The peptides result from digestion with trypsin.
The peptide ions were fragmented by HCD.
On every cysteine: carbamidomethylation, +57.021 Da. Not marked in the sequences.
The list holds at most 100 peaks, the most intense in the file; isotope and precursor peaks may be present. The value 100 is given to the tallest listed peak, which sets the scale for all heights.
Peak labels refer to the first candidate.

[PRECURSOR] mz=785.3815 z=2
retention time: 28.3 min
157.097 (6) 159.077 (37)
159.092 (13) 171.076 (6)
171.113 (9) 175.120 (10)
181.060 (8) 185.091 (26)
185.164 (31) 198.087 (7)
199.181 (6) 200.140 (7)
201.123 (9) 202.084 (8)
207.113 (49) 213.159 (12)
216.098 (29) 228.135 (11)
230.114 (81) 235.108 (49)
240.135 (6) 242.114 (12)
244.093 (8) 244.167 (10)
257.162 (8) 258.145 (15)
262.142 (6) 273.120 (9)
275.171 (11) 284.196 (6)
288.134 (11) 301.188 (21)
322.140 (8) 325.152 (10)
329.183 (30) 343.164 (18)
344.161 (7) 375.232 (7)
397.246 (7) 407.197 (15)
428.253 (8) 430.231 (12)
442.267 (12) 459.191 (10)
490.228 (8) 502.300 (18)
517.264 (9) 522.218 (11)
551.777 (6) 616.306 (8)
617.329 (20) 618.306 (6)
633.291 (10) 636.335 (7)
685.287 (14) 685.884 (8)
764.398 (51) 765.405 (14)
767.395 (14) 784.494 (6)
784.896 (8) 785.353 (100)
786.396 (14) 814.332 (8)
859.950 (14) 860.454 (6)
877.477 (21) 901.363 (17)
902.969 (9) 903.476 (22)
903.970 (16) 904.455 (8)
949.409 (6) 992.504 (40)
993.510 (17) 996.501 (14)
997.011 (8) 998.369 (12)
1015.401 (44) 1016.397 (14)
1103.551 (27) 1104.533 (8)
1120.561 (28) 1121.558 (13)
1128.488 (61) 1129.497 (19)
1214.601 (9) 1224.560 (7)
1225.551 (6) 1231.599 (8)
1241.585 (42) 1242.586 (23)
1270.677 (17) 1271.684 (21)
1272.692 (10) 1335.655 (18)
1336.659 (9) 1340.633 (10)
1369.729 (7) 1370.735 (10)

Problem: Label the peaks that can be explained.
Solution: 407.20: y3 | 685.29: y5 | 814.33: y6 | 901.36: y7 | 1015.40: y8 | 1128.49: y9 | 1340.63: y11 | 159.08: b2 | 230.11: b3 | 329.18: b4 | 442.27: b5 | 258.15: y2-H2O | 998.37: y8-NH3 | 301.19: a4 | 284.20: internal AVL | 428.25: internal LLNS | 1016.40: y8+i | 1129.50: y9+i

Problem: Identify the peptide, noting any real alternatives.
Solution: SAAVLLNSEYDMEK
Chance of being right: 99%
Other candidates: nothing close

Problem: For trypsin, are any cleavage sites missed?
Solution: No missed cleavages.

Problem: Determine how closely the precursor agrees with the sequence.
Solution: That is an error of +5.9 ppm, since the calculated m/z is 785.3769.